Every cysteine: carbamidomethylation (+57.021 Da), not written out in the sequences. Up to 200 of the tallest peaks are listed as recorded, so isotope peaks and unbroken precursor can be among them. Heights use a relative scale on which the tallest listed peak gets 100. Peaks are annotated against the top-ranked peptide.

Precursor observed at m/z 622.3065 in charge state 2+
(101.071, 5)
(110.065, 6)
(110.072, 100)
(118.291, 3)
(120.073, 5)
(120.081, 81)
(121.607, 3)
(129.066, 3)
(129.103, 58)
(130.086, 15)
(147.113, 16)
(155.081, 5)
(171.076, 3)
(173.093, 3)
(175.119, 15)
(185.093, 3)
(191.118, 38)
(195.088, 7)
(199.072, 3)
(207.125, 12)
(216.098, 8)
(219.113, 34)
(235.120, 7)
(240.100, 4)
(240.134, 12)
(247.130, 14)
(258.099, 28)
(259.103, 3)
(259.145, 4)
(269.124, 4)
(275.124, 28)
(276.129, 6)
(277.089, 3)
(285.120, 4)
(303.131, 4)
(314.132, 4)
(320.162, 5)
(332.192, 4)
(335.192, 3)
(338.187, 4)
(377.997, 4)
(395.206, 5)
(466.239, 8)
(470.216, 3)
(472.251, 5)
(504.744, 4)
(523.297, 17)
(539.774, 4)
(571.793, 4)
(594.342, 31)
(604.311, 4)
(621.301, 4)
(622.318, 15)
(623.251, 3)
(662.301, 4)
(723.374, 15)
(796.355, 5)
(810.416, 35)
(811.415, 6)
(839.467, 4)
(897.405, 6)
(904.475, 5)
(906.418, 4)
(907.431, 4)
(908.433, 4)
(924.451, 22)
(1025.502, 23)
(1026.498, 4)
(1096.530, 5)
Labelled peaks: 147.113 y1 +K; 523.297 y4 +GYR; 594.342 y5 +A; 723.374 y6 +E; 810.416 y7 +S; 924.451 y8 +N; 1025.502 y9 +T; 1096.530 y10 +A; 219.113 b2 +FA; 320.162 b3 +T; 129.103 y1-H2O; 130.086 y1-NH3; 504.744 y9-NH3++; 539.774 y10-H2O++; 191.118 a2; 101.071 internal AG-CO; 129.066 internal AG; 155.081 internal AT-H2O; 173.093 internal AT; 216.098 internal TN; 285.120 internal TNS-H2O; 303.131 internal TNS; 120.081 imm(F); 811.415 y7 13C; 1026.498 y9 13C
Likeliest peptide: FATNSEAGYRK
Match confidence: 99%
Competing matches: none close
PTMs: none | Monoisotopic mass: 1242.5993 Da | Matched intensity: 54% | From protein: Karyopherin Kap123 (NCU05650, Q7S610) | Location: 351-361 | Species: Neurospora crassa | Observed mass: 1242.598 Da | Order not fixed by the main ion series: G8-R10

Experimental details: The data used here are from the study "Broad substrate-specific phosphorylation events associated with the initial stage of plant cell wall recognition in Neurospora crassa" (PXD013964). The sample was prepared from Neurospora crassa. Conditions of this sample: strain: FGSC 2489; genotype: wild type; medium: Vogel's salts, pre-grown on 2% sucrose; treatment: D-galacturonic acid + L-rhamnose; dose: 1 mM each; time: 2 minute. The protein sample was treated with trypsin for digestion. Measured on Q Exactive.